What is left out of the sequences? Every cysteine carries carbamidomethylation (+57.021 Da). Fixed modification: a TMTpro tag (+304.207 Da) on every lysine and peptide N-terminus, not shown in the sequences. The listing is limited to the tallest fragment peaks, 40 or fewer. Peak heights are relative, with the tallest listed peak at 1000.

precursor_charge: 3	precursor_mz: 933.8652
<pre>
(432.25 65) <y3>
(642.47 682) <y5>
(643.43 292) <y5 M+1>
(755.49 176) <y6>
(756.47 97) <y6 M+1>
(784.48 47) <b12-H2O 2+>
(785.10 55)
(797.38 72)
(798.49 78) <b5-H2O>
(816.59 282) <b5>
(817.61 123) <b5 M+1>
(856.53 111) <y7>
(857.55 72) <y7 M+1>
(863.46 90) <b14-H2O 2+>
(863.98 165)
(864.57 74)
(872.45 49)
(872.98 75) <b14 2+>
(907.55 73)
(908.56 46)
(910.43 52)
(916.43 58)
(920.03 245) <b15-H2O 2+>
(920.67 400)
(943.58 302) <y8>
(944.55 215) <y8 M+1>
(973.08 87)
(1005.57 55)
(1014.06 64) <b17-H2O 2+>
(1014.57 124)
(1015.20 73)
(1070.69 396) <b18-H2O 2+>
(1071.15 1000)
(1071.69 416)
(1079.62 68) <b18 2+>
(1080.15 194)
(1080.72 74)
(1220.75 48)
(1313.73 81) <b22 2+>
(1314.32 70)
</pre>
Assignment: LLATLLPDDVTEGTISTLPIAWR
Conf.: 90%
Calculated mass: 2798.5754 Da
Error: -0.6 ppm
Protein: Xylose isomerase-like TIM barrel domain-containing protein (KY5_6938, A0A291QKC0)
Organism: Streptomyces formicae

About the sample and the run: The material is from Streptomyces formicae. Recorded for this sample: material: whole-cell biomass; medium: SFM agar; time: 5 days growth. enzyme=trypsin. Instrument: Orbitrap Eclipse, CID. MS2 resolution: low (0.5 m/z tolerance).